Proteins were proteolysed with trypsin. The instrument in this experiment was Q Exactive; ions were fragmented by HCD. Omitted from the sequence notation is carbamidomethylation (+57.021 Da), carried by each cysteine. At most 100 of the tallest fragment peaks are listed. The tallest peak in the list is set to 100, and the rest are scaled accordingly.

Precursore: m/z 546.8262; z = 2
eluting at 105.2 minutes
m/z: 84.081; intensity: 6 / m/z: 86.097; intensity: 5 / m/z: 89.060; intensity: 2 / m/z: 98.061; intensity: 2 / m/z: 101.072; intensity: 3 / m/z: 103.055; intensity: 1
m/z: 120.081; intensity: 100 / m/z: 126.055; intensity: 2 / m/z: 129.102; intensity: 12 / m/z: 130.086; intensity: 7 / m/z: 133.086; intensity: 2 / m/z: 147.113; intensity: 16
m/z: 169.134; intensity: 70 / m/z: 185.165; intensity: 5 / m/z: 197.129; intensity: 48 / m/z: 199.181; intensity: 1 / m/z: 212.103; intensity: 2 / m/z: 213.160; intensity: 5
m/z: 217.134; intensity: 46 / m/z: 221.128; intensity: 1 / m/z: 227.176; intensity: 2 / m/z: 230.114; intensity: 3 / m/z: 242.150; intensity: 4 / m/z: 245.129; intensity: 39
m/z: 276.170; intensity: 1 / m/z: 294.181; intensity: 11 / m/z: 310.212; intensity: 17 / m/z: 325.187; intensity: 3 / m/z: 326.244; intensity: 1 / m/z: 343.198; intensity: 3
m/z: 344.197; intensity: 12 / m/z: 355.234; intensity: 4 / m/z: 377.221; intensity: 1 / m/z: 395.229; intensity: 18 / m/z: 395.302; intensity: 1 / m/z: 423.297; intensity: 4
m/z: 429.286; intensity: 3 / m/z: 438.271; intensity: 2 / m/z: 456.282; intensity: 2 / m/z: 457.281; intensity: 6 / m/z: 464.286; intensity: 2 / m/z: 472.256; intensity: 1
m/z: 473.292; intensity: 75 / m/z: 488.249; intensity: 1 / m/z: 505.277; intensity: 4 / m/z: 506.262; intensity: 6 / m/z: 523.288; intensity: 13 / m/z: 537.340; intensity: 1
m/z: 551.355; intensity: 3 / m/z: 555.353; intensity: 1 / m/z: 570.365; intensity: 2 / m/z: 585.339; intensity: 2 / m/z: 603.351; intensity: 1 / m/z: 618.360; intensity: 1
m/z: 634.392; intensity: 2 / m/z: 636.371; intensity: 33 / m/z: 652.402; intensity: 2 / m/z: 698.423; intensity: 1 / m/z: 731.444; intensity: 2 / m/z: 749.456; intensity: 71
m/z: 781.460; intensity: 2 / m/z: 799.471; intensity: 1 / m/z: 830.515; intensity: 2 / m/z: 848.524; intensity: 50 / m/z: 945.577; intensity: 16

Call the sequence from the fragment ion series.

The precursor's neutral mass is 1091.638 Da, given m/z 546.8262 and charge 2+.

Take water plus a proton (19.018) as the start and read the y series from the C-terminus:
y1 147.113: +128.095 = K
y2 294.181: +147.068 = F
y3 395.229: +101.048 = T
y4 523.288: +128.059 = Q
y5 636.371: +113.083 = L/I
y6 749.456: +113.085 = L/I
y7 848.524: +99.068 = V
y8 945.577: +97.053 = P
The last y ion falls 147.07 short of MH+, which corresponds to F

b ions: N-terminus first, starting mass one proton (1.007):
b2 245.129: +244.122 = a gap (could be F + P, or L/I + M, in either order)
b3 344.197: +99.068 = V
b4 457.281: +113.084 = L/I
b5 570.365: +113.084 = L/I
b6 698.423: +128.058 = Q
b7 799.471: +101.048 = T
MH+ less water exceeds the last b ion by 275.16, corresponding to a gap (could be F + K, in either order)

It matches FPVLLQTFK, which is 1091.638 Da by calculation. The mass differences alone cannot distinguish L from I.

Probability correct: 0.99
Fragment annotation:
147.113: y1
294.181: y2
395.229: y3
523.288: y4
636.371: y5
749.456: y6
848.524: y7
945.577: y8
473.292: y8(2+)
245.129: b2
344.197: b3
457.281: b4
570.365: b5
698.423: b6
799.471: b7
129.102: y1-H2O
130.086: y1-NH3
276.170: y2-H2O
377.221: y3-H2O
505.277: y4-H2O
506.262: y4-NH3
618.360: y5-H2O
731.444: y6-H2O
830.515: y7-H2O
464.286: y8-H2O(2+)
781.460: b7-H2O
217.134: a2
429.286: a4
169.134: int PV-CO
185.165: int VL-CO
197.129: int PV
199.181: int LL-CO
212.103: int QT-H2O
213.160: int VL
227.176: int LL
230.114: int QT
242.150: int LQ
310.212: int PVL
325.187: int LQT-H2O
326.244: int VLL
343.198: int LQT
355.234: int LLQ
423.297: int PVLL
456.282: int LLQT
551.355: int PVLLQ
652.402: int PVLLQT
84.081: Imm-K-NH3
86.097: Imm-L/I
101.072: Imm-Q
120.081: Imm-F